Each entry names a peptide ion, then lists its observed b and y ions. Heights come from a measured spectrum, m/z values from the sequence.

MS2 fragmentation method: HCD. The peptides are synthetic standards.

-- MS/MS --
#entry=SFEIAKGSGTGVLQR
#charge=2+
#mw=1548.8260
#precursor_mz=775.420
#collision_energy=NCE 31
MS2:
175.119 = 92 y1; 235.108 = 458 b2; 303.178 = 39 y2; 364.150 = 908 b3; 416.262 = 60 y3; 477.234 = 210 b4;
501.788 = 205 y10++; 515.330 = 12 y4; 537.307 = 175 y11++; 548.271 = 105 b5; 572.352 = 56 y5; 593.849 = 155 y12++;
658.370 = 126 y13++; 673.399 = 38 y6; 676.366 = 18 b6; 730.421 = 136 y7; 731.904 = 20 y14++; 733.388 = 49 b7;
817.453 = 169 y8; 820.420 = 23 b8; 874.474 = 999 y9; 877.441 = 4 b9; 1002.569 = 382 y10; 1035.510 = 3 b11;
1073.606 = 393 y11; 1134.579 = 8 b12; 1186.690 = 68 y12; 1247.663 = 5 b13; 1315.733 = 29 y13; 1375.722 = 5 b14

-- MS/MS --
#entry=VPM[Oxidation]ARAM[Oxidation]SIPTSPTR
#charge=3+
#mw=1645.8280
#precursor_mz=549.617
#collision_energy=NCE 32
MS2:
175.119 = 27 y1; 197.128 = 27 b2; 329.680 = 275 y6++; 373.219 = 35 y3; 395.191 = 20 b7++; 438.707 = 64 b8++;
460.251 = 86 y4; 495.249 = 101 b9++; 561.299 = 105 y5; 616.824 = 7 y11++; 642.339 = 8 b6; 652.343 = 74 y12++;
658.352 = 999 y6; 725.861 = 166 y13++; 771.436 = 11 y7; 774.387 = 188 y14++; 789.375 = 9 b7; 876.407 = 55 b8;
989.491 = 35 b9

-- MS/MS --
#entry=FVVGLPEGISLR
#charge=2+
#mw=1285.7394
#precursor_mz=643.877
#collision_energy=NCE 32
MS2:
175.119 = 39 y1; 247.144 = 288 b2; 288.203 = 9 y2; 346.213 = 24 b3; 375.235 = 63 y3; 386.222 = 171 y7++;
403.234 = 94 b4; 442.764 = 19 y8++; 488.319 = 65 y4; 516.318 = 18 b5; 520.809 = 3 y10++; 545.341 = 109 y5;
674.383 = 37 y6; 771.436 = 999 y7; 884.520 = 66 y8; 941.541 = 356 y9; 1040.610 = 324 y10; 1139.678 = 6 y11

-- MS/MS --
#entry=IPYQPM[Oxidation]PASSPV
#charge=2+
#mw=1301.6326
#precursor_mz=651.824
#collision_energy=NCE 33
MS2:
118.086 = 15 y1; 211.144 = 18 b2; 215.139 = 999 y2; 302.171 = 94 y3; 502.266 = 110 b4; 599.319 = 24 b5;
746.354 = 270 b6; 801.381 = 28 y8; 914.444 = 54 b8; 1001.476 = 19 b9; 1088.508 = 27 b10

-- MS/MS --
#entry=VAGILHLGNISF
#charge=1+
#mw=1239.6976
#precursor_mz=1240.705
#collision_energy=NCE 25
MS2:
341.218 = 38 b4; 454.302 = 34 b5; 591.361 = 632 b6; 650.351 = 60 y6; 704.445 = 842 b7; 761.467 = 233 b8;
787.410 = 489 y7; 875.510 = 395 b9; 900.494 = 189 y8; 988.594 = 999 b10; 1070.599 = 170 y10; 1075.626 = 239 b11;
1141.636 = 44 y11